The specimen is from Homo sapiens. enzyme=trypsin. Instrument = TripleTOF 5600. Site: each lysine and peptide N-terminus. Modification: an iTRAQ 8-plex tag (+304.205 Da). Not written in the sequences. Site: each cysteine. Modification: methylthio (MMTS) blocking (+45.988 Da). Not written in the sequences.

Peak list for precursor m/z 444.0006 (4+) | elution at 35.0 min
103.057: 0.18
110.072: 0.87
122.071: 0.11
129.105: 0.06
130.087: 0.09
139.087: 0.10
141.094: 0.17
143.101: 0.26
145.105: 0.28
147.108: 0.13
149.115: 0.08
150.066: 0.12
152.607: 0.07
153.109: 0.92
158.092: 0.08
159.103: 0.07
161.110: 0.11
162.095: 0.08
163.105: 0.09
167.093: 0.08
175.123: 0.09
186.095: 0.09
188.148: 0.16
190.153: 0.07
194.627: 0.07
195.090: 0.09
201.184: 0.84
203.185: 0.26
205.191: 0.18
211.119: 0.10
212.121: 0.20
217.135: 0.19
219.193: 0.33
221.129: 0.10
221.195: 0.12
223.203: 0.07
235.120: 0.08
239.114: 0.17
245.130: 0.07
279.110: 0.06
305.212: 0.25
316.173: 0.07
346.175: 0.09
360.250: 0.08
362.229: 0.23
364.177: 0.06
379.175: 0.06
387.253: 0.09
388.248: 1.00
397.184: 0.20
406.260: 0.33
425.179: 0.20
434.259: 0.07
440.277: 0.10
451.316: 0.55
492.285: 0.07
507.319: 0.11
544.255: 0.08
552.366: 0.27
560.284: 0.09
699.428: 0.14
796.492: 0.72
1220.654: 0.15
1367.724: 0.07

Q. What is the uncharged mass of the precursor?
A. 1771.973 Da. Working: subtract the proton mass 1.00728 from the m/z, then multiply by 4.

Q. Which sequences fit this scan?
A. TFGETHPFTK (confidence 99%)

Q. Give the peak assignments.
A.
m/z 451.316: y1 +K
m/z 552.366: y2 +T
m/z 699.428: y3 +F
m/z 796.492: y4 +P
m/z 1220.654: y8
m/z 1367.724: y9 +F
m/z 406.260: b1 +T
m/z 346.175: PFT internal
m/z 425.179: GETH internal
m/z 110.072: imm H
m/z 305.212: tag ion

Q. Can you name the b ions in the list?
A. b1.

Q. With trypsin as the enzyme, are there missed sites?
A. No.

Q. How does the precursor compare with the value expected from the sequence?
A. Computed m/z 444.0002, giving +0.8 ppm error.

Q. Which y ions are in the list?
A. y1, y2, y3, y4, y8 and y9.